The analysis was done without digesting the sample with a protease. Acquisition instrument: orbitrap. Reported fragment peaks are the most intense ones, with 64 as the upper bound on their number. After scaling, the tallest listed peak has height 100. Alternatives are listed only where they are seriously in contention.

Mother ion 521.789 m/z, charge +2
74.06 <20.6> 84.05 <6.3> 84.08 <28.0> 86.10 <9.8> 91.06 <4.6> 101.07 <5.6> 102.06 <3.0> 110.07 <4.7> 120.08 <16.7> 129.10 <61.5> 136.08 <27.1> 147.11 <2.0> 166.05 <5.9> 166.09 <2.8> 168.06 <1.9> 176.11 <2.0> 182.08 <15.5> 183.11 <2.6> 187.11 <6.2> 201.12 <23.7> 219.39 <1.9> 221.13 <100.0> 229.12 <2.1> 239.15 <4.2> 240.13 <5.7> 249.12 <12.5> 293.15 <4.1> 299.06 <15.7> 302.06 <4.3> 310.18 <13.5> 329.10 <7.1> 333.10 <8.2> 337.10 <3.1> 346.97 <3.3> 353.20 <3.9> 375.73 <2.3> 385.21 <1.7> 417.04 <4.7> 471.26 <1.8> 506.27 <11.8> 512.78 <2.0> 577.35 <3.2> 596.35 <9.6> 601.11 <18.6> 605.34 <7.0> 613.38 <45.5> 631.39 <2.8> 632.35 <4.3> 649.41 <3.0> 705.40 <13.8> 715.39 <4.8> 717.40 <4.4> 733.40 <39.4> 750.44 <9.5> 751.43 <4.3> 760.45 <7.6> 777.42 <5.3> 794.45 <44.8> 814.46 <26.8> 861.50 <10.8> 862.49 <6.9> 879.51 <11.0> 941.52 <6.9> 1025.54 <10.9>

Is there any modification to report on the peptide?
No, none.

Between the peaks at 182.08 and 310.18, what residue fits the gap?
The observed gap, 128.10, agrees with the residue mass of lysine (K), 128.09.

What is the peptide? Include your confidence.
TFTRVQKY (confident)

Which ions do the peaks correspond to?
a2 221.13
y6 794.45
b6 733.40
Imm-K-NH3 84.08
Imm-Y 136.08
a1 74.06
Imm-F 120.08
y1 182.08
a6 705.40
y2 310.18
b2 249.12
b4 506.27
b7 861.50
b5 605.34
y7 941.52
Imm-Q-NH3 84.05
Imm-Q 101.07
y6-NH3 777.42
b6-H2O 715.39
y2-NH3 293.15
a5 577.35
prec-H2O++ 512.78
y7++ 471.26

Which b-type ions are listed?
b2, b4, b5, b6 and b7.

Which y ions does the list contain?
y1, y2, y6 and y7.

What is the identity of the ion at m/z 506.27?
The ion observed at m/z 506.27 is b4. It represents the first 4 residues (TFTR), charge 1+.